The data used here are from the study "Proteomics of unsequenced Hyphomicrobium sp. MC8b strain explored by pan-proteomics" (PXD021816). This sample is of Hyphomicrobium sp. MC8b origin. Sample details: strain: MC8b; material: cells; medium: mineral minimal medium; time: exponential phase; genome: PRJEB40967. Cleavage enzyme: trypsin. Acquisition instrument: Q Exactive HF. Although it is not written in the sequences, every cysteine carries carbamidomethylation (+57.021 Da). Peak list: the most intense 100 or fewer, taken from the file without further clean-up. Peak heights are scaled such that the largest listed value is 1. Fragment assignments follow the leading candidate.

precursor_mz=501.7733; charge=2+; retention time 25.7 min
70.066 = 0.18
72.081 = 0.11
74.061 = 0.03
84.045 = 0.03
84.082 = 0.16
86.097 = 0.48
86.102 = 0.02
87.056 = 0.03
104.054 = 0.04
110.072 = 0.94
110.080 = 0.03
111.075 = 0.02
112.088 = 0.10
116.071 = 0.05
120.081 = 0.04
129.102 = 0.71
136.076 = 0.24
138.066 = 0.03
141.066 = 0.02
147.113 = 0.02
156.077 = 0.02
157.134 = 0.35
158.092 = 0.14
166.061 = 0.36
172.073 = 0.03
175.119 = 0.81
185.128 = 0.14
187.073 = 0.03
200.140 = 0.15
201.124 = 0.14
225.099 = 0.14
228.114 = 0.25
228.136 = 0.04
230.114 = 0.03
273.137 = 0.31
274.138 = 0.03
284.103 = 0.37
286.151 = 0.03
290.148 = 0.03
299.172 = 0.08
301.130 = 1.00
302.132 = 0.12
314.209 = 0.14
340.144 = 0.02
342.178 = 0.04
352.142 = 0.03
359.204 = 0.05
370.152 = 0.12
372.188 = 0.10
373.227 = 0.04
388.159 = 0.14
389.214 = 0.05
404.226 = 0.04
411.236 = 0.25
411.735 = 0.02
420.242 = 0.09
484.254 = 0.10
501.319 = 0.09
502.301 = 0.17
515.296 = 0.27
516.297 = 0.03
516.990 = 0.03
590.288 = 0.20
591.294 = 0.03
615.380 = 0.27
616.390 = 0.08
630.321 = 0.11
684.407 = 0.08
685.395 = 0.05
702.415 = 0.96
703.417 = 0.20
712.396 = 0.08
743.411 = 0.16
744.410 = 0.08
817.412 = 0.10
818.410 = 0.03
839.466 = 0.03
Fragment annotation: y1 +R 175.119; y2 +D 290.148; y3 +V 389.214; y5 +LI 615.380; y6 +S 702.415; y7 +H 839.466; y7 2+ 420.242; b2 +YH 301.130; b3 +S 388.159; y1-NH3 158.092; y3-NH3 372.188; y6-H2O 684.407; y6-NH3 685.395; y7-H2O 2+ 411.236; b3-H2O 370.152; a2 273.137; internal SL 201.124; internal HS 225.099; internal SLI 314.209; Imm-V 72.081; Imm-L/I 86.097; Imm-H 110.072; Imm-R-NH3 112.088; Imm-Y 136.076; Imm-H 13C 111.075; a2 13C 274.138; b2 13C 302.132; y7-H2O 2+ 13C 411.735; y6 13C 703.417
Top candidate: YHSLIVDR (99%)
Modified residues: none
Elemental formula: C45H71N13O13
Share of listed intensity explained: 58%
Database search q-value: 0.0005
Neutral mass: 1001.532 Da
Order taken from the database: none